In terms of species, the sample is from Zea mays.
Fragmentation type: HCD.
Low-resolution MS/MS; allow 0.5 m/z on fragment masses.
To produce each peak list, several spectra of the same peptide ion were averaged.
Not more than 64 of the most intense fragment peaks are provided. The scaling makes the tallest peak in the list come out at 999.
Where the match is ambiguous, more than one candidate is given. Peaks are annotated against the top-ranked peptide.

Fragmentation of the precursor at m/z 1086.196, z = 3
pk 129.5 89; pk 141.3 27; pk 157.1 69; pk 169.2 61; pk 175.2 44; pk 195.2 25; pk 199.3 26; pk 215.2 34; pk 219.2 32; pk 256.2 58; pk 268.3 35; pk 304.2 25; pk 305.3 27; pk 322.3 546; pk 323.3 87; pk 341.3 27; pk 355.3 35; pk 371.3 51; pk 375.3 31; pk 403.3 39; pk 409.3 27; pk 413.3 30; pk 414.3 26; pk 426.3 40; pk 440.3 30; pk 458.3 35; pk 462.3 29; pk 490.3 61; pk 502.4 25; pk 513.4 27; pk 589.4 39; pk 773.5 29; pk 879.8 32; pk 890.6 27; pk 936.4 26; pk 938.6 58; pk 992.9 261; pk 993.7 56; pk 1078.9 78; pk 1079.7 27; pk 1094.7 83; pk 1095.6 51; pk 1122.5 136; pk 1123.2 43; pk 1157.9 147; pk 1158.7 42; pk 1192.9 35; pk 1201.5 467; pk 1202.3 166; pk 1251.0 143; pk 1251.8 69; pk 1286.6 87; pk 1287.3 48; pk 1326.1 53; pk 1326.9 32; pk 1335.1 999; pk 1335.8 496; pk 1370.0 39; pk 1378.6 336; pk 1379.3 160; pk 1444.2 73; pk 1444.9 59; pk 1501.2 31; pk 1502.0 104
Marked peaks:
| m/z | ion |
|---|---|
| 175.2 | y1 |
| 322.3 | y2 |
| 219.2 | y3(2+) |
| 938.6 | y7 |
| 1094.7 | y8 |
| 879.8 | y15(2+) |
| 992.9 | y17(2+) |
| 1122.5 | y20(2+) |
| 1157.9 | y21(2+) |
| 1201.5 | y22(2+) |
| 1251.0 | y23(2+) |
| 1286.6 | y24(2+) |
| 1335.1 | y25(2+) |
| 1378.6 | y26(2+) |
| 256.2 | b3 |
| 371.3 | b4 |
| 502.4 | b5 |
| 589.4 | b6 |
| 304.2 | y2-H2O |
| 305.3 | y2-NH3 |
| 1095.6 | y8 isotope |
Ranking:
1. GVVDMSPAVSASGDLLAVASYGDRPWAFDFR (prob. 0.99)
Modifications: none; Chemical formula: C146H218N38O45S; Calculated monoisotopic mass: 3255.5659 Da; Share of listed intensity explained: 58%; Bond coverage: 16 of 30; Order not fixed by the main ion series: G1-V3, S12-D14, A17-D23, P25-F28